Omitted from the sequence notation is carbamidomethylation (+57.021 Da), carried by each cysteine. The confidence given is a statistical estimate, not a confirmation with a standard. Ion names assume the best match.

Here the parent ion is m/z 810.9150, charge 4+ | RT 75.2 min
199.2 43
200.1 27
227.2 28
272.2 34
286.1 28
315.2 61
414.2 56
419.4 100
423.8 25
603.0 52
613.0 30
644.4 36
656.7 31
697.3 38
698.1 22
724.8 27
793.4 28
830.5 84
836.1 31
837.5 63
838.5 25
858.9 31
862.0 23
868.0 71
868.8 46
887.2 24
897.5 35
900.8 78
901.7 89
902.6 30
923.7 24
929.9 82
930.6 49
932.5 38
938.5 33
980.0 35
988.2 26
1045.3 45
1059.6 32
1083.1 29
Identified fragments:
- 272.2: y2 +PR
- 837.5: y8
- 419.4: y8(2+)
- 930.6: y18(2+)
- 988.2: y19(2+) +D
- 868.0: y25(3+)
- 227.2: b2 +LL
- 1045.3: b20(2+)
- 862.0: y25-H2O(3+)
- 199.2: a2
- 838.5: y8+i
Putative peptide: LLDAQVIDGDIIDGHVIDGETVDPPKGGEPR [fairly confident, 90%]
Modified residues: none; Chemical formula: C140H226N38O50; Precursor mass error: -0.0 ppm; Intensity explained: 30%; Bonds covered: 7 of 30; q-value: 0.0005; Protein match: Uncharacterized protein (BK022_26090, A0A1S1NV01); Position in protein: 70-100; Species: Methylorubrum extorquens; Precursor neutral mass: 3239.631 Da; Stretches of unproven order: D3-V6, I7-I12, G14-E20, T21-D23, P24-E29, P30-R31

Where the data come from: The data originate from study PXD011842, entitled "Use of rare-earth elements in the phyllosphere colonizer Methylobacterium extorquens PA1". Sample from Methylorubrum extorquens PA1. Peptides were generated by digestion with trypsin. The instrument in this experiment was Orbitrap Fusion; ions were fragmented by HCD. Expect fragment mass errors of up to 0.5 m/z.